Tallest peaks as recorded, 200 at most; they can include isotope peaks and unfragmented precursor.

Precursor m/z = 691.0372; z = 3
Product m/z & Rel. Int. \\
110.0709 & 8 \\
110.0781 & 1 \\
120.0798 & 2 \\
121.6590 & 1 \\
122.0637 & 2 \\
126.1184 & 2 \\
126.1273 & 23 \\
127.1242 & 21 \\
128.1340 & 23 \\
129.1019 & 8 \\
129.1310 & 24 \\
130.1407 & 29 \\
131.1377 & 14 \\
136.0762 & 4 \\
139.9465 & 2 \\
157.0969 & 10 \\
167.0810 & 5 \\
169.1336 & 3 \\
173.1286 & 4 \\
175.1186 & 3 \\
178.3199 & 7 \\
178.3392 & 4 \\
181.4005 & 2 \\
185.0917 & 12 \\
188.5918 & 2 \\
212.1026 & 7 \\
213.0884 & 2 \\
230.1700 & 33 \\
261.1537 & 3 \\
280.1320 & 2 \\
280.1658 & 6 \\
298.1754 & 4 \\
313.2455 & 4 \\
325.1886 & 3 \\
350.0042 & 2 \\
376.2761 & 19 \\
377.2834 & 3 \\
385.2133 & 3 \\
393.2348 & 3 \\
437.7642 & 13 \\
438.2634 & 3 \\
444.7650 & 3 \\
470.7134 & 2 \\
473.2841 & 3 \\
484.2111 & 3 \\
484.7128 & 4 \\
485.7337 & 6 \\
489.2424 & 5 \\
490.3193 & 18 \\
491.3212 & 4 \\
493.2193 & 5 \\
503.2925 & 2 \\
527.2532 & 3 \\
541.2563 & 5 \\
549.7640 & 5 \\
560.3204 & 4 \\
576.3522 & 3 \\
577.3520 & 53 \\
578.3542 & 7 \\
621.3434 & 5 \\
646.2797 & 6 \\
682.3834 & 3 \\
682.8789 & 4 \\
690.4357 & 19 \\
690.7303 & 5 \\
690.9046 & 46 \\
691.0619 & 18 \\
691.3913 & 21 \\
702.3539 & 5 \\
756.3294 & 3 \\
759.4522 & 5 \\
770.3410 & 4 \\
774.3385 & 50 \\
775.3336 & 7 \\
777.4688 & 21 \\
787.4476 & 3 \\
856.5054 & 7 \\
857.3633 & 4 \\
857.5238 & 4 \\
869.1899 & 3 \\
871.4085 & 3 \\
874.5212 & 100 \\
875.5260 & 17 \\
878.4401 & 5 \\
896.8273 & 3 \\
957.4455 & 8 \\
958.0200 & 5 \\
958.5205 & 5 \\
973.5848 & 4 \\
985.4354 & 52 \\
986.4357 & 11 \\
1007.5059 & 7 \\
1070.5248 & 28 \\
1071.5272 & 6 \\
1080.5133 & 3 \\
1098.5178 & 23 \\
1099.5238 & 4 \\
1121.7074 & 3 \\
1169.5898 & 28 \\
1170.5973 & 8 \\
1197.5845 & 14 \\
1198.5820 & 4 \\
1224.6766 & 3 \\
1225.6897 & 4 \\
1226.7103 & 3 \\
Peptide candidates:
1. GASGTREDPNLVPSISNK[TMT6plex], 90%
Molecular formula: C84[13C]4H148N25[15N]O31; Intensity explained: 72%; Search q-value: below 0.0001; Protein: Cytochrome c oxidase subunit 5B, mitochondrial (COX5B, P10606); Position in protein: 69-86; Observed mass: 2070.090 Da
Ion assignments: 376.28 [y1], 490.32 [y2], 577.35 [y3], 777.47 [y5], 874.52 [y6], 437.76 [y6²⁺], 973.58 [y7], 774.34 [b8], 985.44 [b10], 493.22 [b10²⁺], 1098.52 [b11], 549.76 [b11²⁺], 1197.58 [b12], 560.32 [y3-NH3], 759.45 [y5-H2O], 856.51 [y6-H2O], 756.33 [b8-H2O], 484.21 [b10-H2O²⁺], 484.71 [b10-NH3²⁺], 1080.51 [b11-H2O], 957.45 [a10], 1070.52 [a11], 1169.59 [a12], 157.10 [internal-PS-CO], 167.08 [internal-PS-H2O], 185.09 [internal-PS], 212.10 [internal-PN], 213.09 [internal-DP], 280.17 [internal-PSI-H2O], 298.18 [internal-PSI], 325.19 [internal-PNL], 230.17 [whole tag], 126.12 [tag reporter], 126.13 [tag reporter], 127.12 [tag reporter], 128.13 [tag reporter], 129.13 [tag reporter], 130.14 [tag reporter], 131.14 [tag reporter], 377.28 [y1 13C], 438.26 [y6²⁺ 13C], 491.32 [y2 13C], 578.35 [y3 13C], 875.53 [y6 13C], 986.44 [b10 13C], 1071.53 [a11 13C], 1099.52 [b11 13C], 1170.60 [a12 13C], 1198.58 [b12 13C]

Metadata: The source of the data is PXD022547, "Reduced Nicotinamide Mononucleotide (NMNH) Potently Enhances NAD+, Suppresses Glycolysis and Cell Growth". Taxon: Homo sapiens. The proteins had been digested by trypsin. Instrument = Orbitrap Fusion Lumos; fragmentation = HCD.